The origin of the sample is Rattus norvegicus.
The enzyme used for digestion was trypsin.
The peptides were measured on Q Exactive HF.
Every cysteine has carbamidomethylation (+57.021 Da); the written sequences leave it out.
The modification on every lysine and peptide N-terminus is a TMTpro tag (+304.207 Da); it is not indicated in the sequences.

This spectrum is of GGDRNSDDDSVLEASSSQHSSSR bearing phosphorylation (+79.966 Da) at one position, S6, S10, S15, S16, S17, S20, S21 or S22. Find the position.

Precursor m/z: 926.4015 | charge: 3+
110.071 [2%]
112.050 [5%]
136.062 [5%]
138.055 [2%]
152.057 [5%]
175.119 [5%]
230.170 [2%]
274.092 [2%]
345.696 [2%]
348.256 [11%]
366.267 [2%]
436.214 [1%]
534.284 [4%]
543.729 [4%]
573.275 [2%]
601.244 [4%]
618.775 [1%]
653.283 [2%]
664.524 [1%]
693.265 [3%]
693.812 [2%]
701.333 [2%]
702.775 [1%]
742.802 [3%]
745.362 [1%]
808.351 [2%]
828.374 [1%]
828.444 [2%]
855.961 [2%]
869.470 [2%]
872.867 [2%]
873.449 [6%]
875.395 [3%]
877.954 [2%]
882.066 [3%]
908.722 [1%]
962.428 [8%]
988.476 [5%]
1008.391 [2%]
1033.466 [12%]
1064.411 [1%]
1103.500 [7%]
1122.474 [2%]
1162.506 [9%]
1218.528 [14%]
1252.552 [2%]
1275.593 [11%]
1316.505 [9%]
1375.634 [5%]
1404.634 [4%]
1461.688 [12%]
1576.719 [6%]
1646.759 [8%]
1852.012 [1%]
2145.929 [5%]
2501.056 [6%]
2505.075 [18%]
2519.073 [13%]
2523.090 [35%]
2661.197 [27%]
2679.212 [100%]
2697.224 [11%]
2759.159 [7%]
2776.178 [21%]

The site turns out to be S6: GGDRNS[Phospho]DDDSVLEASSSQHSSSR. The observation of b9 at 1316.505, y14 at 1461.688 and y15 at 1576.719 is consistent with S6 and inconsistent with S10. The ion evidence from y10 at 1033.466, y12 at 1275.593 and y14 at 1461.688 matches a modified S6 and not a modification on S15. Compatible with y10 at 1033.466, y12 at 1275.593 and y14 at 1461.688: S6. Not compatible: S16.

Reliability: 99%
Fragment ions:
ion	m/z
imm(H)	110.071
y1	175.119
b4++	345.696
y4	436.214
b3	534.284
b7++	543.729
y5	573.275
b8++	601.244
b10-H3PO4++	653.283
b10-H2O++	693.265
y6	701.333
b11-H2O++	742.802
b12++	808.351
b13++	872.867
b6-H3PO4	873.449
y8	875.395
y9	962.428
b7-H3PO4	988.476
y10	1033.466
b8-H3PO4	1103.500
y11	1162.506
b9-H3PO4	1218.528
y12	1275.593
b9	1316.505
b11-H3PO4	1404.634
y14	1461.688
y15	1576.719
b13-H3PO4	1646.759
y20-H3PO4	2145.929